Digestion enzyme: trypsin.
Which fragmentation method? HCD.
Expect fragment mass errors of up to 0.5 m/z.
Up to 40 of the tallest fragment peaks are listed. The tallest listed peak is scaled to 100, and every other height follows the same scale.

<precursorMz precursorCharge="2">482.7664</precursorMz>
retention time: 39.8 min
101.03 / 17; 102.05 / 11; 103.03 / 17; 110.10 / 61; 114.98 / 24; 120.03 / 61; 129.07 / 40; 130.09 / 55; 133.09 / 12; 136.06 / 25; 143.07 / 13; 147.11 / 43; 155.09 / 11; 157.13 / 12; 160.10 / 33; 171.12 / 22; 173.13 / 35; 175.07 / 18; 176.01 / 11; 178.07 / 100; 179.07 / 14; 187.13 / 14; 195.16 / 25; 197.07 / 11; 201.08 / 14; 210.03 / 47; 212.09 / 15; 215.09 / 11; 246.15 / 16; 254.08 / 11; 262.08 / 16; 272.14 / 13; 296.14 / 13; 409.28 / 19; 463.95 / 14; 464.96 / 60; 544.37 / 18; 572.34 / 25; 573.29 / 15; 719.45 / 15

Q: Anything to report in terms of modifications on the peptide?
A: The answer is no.

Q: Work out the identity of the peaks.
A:
147.11,y1 +K
246.15,y2 +V
195.16,b2 +HG
296.14,b3 +T
409.28,b4 +L
572.34,b5 +Y
719.45,b6 +F
129.07,y1-H2O
130.09,y1-NH3
544.37,a5
120.03,immonium F
136.06,immonium Y

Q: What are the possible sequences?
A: HGTLYFVK, almost certain

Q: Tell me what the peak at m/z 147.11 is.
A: m/z 147.11, ion y1, the last residue (K), charge 1+.